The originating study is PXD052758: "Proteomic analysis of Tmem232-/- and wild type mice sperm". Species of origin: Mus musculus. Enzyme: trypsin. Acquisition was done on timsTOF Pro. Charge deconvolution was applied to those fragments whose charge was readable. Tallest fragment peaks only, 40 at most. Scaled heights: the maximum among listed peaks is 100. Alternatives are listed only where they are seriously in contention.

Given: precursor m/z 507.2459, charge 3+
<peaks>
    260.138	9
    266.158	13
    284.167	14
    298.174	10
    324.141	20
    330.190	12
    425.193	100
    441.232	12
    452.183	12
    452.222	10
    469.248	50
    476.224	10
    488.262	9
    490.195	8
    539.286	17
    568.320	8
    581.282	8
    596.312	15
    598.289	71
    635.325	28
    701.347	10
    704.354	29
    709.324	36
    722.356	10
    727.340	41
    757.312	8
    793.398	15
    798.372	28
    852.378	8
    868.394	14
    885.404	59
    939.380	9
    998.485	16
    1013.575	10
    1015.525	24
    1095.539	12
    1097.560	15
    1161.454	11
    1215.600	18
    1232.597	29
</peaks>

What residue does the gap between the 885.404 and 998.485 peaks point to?
For a gap of 113.081, the match is leucine or isoleucine (L/I), with residue mass 113.084.

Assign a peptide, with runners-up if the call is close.
TWHPLSAEEGQHK
Confidence: 99%

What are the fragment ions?
260.138 (a2); 266.158 (y2-H2O); 284.167 (y2); 298.174 (internal PLS); 324.141 (internal WH); 425.193 (b3); 452.222 (y4-NH3); 469.248 (y4); 598.289 (y5); 635.325 (b5); 704.354 (b6-H2O); 709.324 (y6-H2O); 722.356 (b6); 727.340 (y6); 793.398 (b7); 798.372 (y7); 885.404 (y8); 998.485 (y9); 1095.539 (y10); 1232.597 (y11)